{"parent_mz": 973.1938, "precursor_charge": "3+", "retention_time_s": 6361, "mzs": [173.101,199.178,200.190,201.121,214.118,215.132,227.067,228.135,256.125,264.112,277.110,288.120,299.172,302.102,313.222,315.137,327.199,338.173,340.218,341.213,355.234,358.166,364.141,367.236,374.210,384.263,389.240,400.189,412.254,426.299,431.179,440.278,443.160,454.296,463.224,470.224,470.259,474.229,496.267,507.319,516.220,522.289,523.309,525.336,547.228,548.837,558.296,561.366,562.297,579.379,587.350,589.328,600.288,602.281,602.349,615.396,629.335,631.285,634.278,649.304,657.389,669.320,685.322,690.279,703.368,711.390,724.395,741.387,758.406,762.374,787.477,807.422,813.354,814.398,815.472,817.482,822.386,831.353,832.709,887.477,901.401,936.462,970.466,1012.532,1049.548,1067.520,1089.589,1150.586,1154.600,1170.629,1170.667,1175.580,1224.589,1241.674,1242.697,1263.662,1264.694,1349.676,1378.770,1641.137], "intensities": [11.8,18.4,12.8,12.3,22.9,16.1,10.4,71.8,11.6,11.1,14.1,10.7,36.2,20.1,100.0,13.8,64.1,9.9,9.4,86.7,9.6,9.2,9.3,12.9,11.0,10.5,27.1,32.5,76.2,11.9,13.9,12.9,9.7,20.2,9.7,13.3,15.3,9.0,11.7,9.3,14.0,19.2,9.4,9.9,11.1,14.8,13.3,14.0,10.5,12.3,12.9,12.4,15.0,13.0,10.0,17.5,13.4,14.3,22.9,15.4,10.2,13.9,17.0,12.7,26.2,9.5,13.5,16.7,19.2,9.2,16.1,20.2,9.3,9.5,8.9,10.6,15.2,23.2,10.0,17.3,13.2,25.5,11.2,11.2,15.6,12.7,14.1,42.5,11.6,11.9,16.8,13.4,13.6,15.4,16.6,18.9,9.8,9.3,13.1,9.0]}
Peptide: IGGILASELSVDEAALHAAVIAINEAIEK, probability 90%
Formula: C129H217N33O43
Precursor mass error: -7.3 ppm
Cleavages seen: 11 of 28
Precursor neutral mass: 2916.560 Da
Order taken from the database: I1-G3, S7-E13, A14-L16, H17-A18, A19-I21, A22-I23, E25-A26, I27-K29
Annotation:
y3 389.240
y5 589.328
y6 703.368
y8 887.477
y11 1170.667
y13 1378.770
y16^2+ 817.482
b3 228.135
b4 341.213
b5 454.296
b6 525.336
a4 313.222

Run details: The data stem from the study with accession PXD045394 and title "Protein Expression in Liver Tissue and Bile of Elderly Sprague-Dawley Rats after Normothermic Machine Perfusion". Sample species: Rattus norvegicus. Conditions of this sample: strain: Sprague-Dawley; material: liver tissue. The protease used was trypsin. Instrument | impact II.